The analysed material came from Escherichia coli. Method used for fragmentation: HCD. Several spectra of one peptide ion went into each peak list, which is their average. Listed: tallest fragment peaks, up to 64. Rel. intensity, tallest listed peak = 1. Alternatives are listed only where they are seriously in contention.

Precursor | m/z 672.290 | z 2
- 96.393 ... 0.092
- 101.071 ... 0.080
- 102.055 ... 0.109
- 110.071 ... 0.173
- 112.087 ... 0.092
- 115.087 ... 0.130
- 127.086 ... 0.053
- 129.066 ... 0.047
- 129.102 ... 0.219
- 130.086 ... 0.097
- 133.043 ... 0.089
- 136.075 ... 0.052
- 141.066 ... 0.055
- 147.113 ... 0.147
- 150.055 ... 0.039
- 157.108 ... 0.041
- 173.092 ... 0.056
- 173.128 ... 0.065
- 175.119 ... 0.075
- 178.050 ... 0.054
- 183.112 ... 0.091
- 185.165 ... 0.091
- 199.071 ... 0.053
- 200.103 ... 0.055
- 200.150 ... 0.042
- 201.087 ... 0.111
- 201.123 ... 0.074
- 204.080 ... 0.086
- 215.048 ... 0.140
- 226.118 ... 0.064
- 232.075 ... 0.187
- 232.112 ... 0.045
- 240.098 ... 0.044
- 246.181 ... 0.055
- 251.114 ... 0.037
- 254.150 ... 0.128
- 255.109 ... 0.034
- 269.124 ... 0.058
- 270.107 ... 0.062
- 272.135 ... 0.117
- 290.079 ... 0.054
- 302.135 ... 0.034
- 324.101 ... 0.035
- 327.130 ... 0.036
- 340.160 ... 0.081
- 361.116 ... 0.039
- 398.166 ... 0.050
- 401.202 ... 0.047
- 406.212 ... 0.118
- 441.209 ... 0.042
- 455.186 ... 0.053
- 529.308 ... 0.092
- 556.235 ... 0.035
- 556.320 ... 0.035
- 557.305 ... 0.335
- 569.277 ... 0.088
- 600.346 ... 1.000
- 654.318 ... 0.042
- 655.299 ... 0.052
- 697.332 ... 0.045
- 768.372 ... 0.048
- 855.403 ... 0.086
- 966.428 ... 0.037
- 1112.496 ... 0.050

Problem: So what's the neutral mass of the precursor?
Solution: That works out to 1342.565 Da: (m/z − 1.00728) × 2.

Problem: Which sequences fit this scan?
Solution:
  AC(+57.02)EQSAQYC(+57.02)VK: 0.99

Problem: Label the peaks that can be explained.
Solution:
* 101.07 = Imm-Q
* 102.06 = Imm-E
* 129.10 = y1-H2O
* 130.09 = y1-NH3
* 133.04 = Imm-C(cam)
* 136.08 = Imm-Y
* 147.11 = y1
* 204.08 = a2
* 232.08 = b2
* 246.18 = y2
* 361.12 = b3
* 406.21 = y3
* 569.28 = y4
* 697.33 = y5
* 768.37 = y6
* 855.40 = y7
* 966.43 = y8-NH3
* 1112.50 = y9